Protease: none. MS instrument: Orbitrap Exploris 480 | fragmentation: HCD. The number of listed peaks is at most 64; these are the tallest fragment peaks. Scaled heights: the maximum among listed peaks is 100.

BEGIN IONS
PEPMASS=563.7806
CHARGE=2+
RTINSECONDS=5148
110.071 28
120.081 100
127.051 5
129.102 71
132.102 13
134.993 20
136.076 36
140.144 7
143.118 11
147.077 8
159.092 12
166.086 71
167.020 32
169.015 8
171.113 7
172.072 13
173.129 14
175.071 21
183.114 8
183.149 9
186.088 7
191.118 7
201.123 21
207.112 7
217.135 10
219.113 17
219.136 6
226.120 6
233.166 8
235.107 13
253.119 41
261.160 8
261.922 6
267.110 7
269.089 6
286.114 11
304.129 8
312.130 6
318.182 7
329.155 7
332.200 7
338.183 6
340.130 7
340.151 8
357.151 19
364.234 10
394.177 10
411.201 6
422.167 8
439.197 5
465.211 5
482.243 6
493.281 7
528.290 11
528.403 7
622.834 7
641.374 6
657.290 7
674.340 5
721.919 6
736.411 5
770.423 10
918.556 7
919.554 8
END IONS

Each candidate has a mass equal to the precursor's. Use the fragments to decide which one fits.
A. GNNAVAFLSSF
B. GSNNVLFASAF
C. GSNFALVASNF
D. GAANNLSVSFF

The answer is A. Ion types: b and y; matched: 6 for A, 1 for B, 1 for C and 1 for D.

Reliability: firm, 99%
Annotated peaks:
- 120.081: immonium F
- 166.086: y1
- 253.119: y2
- 357.151: b4
- 235.107: y2-H2O
- 172.072: b2
- 286.114: b3
- 340.151: y3
- 318.182: internal-VAF
- 332.200: internal-AFL
- 329.155: a4
- 269.089: b3-NH3
- 439.197: b5-NH3